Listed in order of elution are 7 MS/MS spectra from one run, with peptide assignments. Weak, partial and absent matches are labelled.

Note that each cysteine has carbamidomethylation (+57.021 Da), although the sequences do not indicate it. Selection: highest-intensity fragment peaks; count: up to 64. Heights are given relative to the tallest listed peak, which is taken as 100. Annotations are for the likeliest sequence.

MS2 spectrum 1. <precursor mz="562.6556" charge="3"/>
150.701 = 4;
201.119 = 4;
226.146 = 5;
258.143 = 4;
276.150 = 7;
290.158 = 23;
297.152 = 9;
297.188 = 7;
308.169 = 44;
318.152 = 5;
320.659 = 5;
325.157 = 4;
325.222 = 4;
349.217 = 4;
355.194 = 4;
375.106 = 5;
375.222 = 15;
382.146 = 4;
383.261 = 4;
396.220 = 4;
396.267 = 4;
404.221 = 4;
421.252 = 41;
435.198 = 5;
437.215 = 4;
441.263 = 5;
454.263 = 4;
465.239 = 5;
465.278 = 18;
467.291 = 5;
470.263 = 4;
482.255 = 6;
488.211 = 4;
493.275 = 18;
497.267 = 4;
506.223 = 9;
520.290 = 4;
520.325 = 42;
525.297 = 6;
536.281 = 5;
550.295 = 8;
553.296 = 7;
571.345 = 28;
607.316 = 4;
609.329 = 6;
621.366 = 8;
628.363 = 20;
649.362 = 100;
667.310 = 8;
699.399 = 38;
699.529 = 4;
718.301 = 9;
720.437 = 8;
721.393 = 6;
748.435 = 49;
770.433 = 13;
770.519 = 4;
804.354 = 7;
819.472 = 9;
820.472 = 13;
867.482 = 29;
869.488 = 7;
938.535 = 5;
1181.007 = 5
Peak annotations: 276.150: y2 +EK | 375.222: y3 +V | 571.345: y5 +PV | 628.363: y6 +G | 699.399: y7 +A | 770.433: y8 +A | 867.482: y9 +P | 938.535: y10 +A | 308.169: b3 +HAV | 421.252: b4 +I | 520.325: b5 +V | 649.362: b6 +E | 748.435: b7 +V | 819.472: b8 +A | 258.143: y2-H2O | 290.158: b3-H2O | 621.366: a6 | 720.437: a7 | 297.152: int. PAAG | 383.261: int. AVIV | 493.275: int. PAAGPV
Candidate sequences:
* HAVIVEVAPAAGPVVEK (99%)
Chemical formula: C77H128N20O22
Precursor error: -3.7 ppm
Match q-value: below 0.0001
Neutral mass: 1684.945 Da
Residues the ladder does not order: H1-V3, P13-V14, E16-K17

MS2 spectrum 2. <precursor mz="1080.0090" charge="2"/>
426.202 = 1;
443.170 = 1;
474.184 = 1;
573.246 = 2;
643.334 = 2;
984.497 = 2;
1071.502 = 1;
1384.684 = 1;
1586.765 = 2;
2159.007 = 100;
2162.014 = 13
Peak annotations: 643.334: y5 | 984.497: y8 +NIN | 1384.684: y12 | 1586.765: y14 +MA | 474.184: b4 | 573.246: b5 +V | 1071.502: precursor-NH3^2 | 2159.007: precursor
Candidate sequences:
* TEENVMATGELNINHYPAR (90%)
Chemical formula: C91H143N27O32S
Precursor error: -3.6 ppm
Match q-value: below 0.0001
Protein match: Latexin (lxn, A0A8C9YF81)
Neutral mass: 2158.003 Da
Residues the ladder does not order: T1-N4, M6-A7, T8-L11, N12-N14, H15-R19

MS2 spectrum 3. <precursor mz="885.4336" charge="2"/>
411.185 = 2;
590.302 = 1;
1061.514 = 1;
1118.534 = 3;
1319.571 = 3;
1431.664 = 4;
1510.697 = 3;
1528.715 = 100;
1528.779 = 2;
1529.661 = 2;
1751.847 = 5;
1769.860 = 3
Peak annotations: 590.302: y5 | 1061.514: y9 | 1118.534: y10 +G | 1431.664: y13 +PTD | 1528.715: y14 +P | 1510.697: y14-H2O | 1769.860: precursor | 411.185: int. PPTD
Candidate sequences:
* QIPPTDGPTCLGNFPR (90%)
Chemical formula: C77H120N22O24S
Precursor error: -2.3 ppm
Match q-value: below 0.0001
Neutral mass: 1768.853 Da
Residues the ladder does not order: Q1-I2, P4-D6, P8-L11, G12-R16

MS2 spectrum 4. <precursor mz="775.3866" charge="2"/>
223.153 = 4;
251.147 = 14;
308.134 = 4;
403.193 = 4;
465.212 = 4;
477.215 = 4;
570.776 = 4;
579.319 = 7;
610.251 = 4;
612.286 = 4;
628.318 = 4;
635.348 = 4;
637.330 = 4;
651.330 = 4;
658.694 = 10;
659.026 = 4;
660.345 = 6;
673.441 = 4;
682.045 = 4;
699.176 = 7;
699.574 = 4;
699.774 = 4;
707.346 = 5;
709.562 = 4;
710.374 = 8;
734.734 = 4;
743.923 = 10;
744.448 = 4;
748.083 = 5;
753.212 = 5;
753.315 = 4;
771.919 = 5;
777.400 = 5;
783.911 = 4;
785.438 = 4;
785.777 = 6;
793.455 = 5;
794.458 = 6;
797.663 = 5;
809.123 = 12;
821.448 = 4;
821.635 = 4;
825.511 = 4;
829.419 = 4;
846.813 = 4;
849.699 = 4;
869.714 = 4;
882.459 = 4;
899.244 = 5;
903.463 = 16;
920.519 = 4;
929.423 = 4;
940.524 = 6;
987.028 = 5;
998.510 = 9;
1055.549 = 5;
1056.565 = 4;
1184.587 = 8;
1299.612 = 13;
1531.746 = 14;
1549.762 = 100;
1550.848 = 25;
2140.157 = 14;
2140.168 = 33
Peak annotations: 579.319: y4 | 793.455: y6 +TL | 940.524: y7 +F | 1055.549: y8 +D | 1184.587: y9 +E | 1299.612: y10 +D | 251.147: b2 +HI | 610.251: b5 +DED | 477.215: b4-H2O | 223.153: a2 | 1549.762: precursor
Candidate sequences:
* HIDEDFTLQYLR (90%)
Chemical formula: C70H104N18O22
Precursor error: +0.9 ppm
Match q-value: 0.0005
Neutral mass: 1548.759 Da
Residues the ladder does not order: H1-I2, T7-L8, Q9-R12

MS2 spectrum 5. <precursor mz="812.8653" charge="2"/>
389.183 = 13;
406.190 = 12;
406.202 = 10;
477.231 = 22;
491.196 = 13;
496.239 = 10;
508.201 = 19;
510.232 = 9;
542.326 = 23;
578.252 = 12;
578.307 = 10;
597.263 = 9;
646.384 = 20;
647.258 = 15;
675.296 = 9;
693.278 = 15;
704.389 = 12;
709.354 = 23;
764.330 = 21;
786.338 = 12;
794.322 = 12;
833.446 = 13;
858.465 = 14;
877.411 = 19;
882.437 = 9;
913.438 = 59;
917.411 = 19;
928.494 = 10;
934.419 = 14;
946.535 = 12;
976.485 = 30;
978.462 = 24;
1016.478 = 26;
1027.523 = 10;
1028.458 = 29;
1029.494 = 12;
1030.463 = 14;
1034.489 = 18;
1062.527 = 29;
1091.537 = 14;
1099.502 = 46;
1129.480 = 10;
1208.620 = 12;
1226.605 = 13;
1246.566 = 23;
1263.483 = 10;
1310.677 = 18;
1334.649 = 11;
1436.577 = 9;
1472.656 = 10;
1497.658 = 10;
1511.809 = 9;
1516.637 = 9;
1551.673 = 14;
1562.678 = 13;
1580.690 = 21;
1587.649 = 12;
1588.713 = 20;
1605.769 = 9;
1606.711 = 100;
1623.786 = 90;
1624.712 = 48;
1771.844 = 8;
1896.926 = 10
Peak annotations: 496.239: y4 | 709.354: y6 +NV | 913.438: y8 +GF | 1028.458: y9 +D | 1099.502: y10 +A | 1246.566: y11 +F | 597.263: b5 | 1129.480: b10 | 1624.712: precursor
Candidate sequences:
* QSYFADGFNVDFSK (90%)
Chemical formula: C75H101N17O24
Precursor error: -2.8 ppm
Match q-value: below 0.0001
Protein match: Thyroxine-binding globulin (A0A8D0AXP2)
Neutral mass: 1623.716 Da
Residues the ladder does not order: Q1-Y3, G7-F8, N9-V10, D11-K14

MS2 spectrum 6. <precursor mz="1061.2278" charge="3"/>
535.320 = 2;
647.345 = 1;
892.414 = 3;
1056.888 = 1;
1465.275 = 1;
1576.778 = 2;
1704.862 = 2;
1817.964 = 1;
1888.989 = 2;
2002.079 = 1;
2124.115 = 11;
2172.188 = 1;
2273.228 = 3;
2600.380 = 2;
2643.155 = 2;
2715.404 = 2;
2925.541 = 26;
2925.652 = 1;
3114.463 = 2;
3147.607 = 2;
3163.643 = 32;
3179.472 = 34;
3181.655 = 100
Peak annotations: 1576.778: y14 | 1704.862: y15 +K | 1817.964: y16 +L | 1888.989: y17 +A | 2002.079: y18 +I | 2172.188: y20 +GI | 2273.228: y21 +T | 2600.380: y24 +NNV | 2715.404: y25 +D | 2925.541: y27 +PL | 892.414: b8-NH3 | 3181.655: precursor
Candidate sequences:
* QQPLDNNVTGIIALKPAVYEEVQQTPSTK (90%)
Chemical formula: C140H229N37O47
Precursor error: -1.6 ppm
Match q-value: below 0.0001
Protein match: VWFA domain-containing protein (LOC116041552, A0A8C9ZV99)
Neutral mass: 3180.662 Da
Residues the ladder does not order: P3-L4, N6-V8, G10-I11, P16-K29

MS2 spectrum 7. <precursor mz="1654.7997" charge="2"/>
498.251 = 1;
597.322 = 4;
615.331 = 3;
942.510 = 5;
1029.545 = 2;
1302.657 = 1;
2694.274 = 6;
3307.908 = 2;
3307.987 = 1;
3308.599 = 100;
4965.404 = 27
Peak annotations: 942.510: y9 | 1029.545: y10 +S | 1302.657: y12 +CL | 2694.274: y24 | 615.331: b6 | 498.251: b5-H2O | 597.322: b6-H2O | 3308.599: precursor
Candidate sequences:
* DVSLTVPDTITTWETEAFCLSPQGFGLAPR (60%)
Neutral mass: 3307.585 Da

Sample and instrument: Protein cleavage by trypsin. The instrument was timsTOF Pro.